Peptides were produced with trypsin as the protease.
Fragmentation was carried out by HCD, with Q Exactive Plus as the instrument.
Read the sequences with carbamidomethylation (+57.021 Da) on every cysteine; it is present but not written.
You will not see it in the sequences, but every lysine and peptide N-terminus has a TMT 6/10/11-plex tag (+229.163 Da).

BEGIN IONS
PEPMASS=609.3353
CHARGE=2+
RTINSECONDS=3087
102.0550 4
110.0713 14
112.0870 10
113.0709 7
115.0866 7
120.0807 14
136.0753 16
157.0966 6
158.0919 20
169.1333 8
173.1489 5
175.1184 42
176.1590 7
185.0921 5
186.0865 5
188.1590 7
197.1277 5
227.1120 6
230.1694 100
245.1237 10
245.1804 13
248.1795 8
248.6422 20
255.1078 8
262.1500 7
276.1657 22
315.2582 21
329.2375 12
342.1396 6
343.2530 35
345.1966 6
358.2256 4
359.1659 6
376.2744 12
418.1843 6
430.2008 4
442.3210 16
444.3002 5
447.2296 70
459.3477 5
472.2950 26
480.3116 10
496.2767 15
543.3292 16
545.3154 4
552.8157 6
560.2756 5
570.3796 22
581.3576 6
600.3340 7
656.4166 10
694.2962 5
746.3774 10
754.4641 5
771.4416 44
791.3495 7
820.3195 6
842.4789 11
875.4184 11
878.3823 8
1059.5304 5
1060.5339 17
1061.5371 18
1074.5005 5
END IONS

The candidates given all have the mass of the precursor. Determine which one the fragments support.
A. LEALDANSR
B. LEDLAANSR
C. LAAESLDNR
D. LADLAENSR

Final answer: A, LEALDANSR. Ion types: b and y; matched: 11 for A, 9 for B, 3 for C and 5 for D.

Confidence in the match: 99%
Peak assignments:
immonium E	102.0550
immonium R-NH3	112.0870
y1-NH3	158.0919
y1	175.1184
int AN	186.0865
cleaved tag	230.1694
y2-NH3	245.1237
y2	262.1500
a1	315.2582
b1	343.2530
y3-NH3	359.1659
y4-NH3	430.2008
a2	444.3002
y4	447.2296
b2	472.2950
b3	543.3292
p-H2O²⁺	600.3340
b4	656.4166
y7	746.3774
b5	771.4416
b6	842.4789
y8	875.4184